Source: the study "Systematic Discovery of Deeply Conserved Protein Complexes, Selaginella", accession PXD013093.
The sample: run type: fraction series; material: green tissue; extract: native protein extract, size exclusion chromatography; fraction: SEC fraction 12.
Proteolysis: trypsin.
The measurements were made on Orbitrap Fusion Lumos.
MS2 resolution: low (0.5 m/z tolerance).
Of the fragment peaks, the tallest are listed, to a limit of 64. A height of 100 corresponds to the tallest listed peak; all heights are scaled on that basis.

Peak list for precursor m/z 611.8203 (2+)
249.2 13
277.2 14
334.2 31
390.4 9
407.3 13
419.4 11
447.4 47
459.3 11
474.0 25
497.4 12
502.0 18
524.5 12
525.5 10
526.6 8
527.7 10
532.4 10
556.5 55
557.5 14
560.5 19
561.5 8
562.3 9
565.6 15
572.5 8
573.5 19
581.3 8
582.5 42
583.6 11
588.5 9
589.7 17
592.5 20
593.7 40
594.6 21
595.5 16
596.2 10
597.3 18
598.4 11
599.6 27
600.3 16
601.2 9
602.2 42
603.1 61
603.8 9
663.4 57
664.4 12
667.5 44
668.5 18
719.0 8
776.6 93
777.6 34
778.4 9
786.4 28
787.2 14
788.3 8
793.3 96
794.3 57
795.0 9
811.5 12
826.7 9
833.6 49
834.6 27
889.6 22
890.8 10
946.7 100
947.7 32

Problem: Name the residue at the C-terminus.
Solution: The residue is arginine (R).

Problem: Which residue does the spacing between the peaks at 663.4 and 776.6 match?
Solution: Here the gap is 113.2, a match for leucine or isoleucine (L/I) with its residue mass of 113.1.

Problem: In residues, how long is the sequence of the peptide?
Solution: 10 amino acid residues.

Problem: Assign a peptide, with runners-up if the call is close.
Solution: YILGITEEER, 95%

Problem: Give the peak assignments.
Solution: 946.7 = y8 | 776.6 = y6 | 603.1 = prec-H2O++ | 663.4 = y5 | 833.6 = y7 | 447.4 = b4 | 777.6 = y6 isotope | 947.7 = y8 isotope | 834.6 = y7 isotope | 474.0 = y8++ | 560.5 = b5 | 277.2 = b2 | 249.2 = a2 | 664.4 = y5 isotope | 419.4 = a4 | 562.3 = y4 | 390.4 = b3 | 561.5 = b5 isotope

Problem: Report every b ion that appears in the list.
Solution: b2, b3, b4 and b5.

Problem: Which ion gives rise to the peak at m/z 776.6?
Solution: You are looking at y6 at m/z 776.6, which corresponds to the last 6 residues (ITEEER), charge 1+.

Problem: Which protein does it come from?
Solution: Peptidase M16C associated domain-containing protein (SELMODRAFT_419272, D8S8E0), residues 973 to 982 (other genes whose proteins hold it: 1).

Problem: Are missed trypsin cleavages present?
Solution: There are none.